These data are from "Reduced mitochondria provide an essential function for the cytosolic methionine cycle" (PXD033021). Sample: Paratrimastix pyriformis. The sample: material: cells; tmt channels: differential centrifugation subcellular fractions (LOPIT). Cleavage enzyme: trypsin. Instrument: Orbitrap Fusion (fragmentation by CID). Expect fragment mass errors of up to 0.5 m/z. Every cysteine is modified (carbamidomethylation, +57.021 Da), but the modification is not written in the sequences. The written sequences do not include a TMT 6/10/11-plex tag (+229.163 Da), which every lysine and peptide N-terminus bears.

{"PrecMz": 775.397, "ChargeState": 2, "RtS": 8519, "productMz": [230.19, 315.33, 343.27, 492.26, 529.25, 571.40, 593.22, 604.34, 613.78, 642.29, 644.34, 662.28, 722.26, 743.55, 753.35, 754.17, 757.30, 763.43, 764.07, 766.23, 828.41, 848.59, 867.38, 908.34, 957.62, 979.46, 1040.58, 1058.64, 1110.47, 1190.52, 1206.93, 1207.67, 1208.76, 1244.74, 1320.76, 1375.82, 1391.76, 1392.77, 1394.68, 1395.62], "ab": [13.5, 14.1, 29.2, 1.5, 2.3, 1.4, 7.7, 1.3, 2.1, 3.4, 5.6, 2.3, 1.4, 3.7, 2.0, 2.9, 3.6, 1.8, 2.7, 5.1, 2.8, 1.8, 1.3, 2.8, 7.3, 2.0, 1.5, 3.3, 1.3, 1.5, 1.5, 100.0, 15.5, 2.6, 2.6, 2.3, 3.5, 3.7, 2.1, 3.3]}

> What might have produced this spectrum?
IPMAWETWMR
Reliability: firm, 99%
Could also be: none

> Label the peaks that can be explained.
315.33 = a1, 343.27 = b1, 492.26 = y3, 571.40 = b3, 593.22 = y4, 642.29 = b4, 828.41 = b5, 908.34 = y6, 957.62 = b6, 1040.58 = b7-H2O, 1058.64 = b7, 1207.67 = y9, 1208.76 = y9 13C, 1244.74 = b8, 1375.82 = b9

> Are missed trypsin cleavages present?
No.

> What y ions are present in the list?
y3, y4, y6 and y9.

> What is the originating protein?
Deoxyribonuclease II family protein (PAPYR_2179, A0ABQ8UXV4), residues 536 to 545.